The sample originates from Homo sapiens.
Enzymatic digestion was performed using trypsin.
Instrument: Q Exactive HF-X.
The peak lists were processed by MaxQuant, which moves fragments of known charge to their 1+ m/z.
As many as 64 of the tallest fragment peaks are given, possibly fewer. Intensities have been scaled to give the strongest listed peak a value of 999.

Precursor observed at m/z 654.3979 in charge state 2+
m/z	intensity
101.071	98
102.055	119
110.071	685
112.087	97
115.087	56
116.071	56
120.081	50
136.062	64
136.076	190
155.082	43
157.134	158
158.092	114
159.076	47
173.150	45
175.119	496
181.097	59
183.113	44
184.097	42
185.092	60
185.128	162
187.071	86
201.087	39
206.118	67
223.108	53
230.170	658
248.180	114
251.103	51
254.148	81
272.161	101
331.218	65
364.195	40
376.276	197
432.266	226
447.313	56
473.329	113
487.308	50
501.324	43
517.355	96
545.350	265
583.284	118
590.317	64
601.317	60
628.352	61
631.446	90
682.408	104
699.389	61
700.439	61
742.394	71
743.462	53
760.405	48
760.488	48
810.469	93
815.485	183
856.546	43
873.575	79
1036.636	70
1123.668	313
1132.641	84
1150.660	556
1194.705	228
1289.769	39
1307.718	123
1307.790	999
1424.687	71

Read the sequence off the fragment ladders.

The precursor has m/z 654.3979 and charge 2+, which gives a neutral mass of 1306.781 Da.

y series, read from the C-terminus, starting from water plus a proton (19.018):
y1 175.119: +156.101 = R
y3 631.446: +456.327 = possibly K(+229.16) + V
y4 760.488: +129.042 = E
y5 873.575: +113.087 = L/I
y6 1036.636: +163.061 = Y
y7 1123.668: +87.032 = S
y8 1194.705: +71.037 = A
Spacing between the final y ion and MH+: 113.08 = L/I

Beginning at a proton (1.007), read the b ions from the N-terminus:
b2 185.128: +184.121 = possibly A + L/I
b3 272.161: +87.033 = S

Combined: LASYLE[456.327 Da]R. These steps give only the mass of each gap. L = Leu or Ile.

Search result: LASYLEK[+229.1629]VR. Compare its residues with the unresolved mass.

Gap 456.327 -> K[+229.1629]V (456.326)
The peptide's calculated mass is 1306.781 Da.

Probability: 99%
What each peak is:
102.055: imm E
112.087: imm R-NH3
136.076: imm Y
157.134: a2
158.092: y1-NH3
175.119: y1
185.128: b2
230.170: whole tag
254.148: b3-H2O
272.161: b3
631.446: y3
743.462: y4-NH3
760.488: y4
856.546: y5-NH3
873.575: y5
1036.636: y6
1123.668: y7
1194.705: y8
1307.790: prec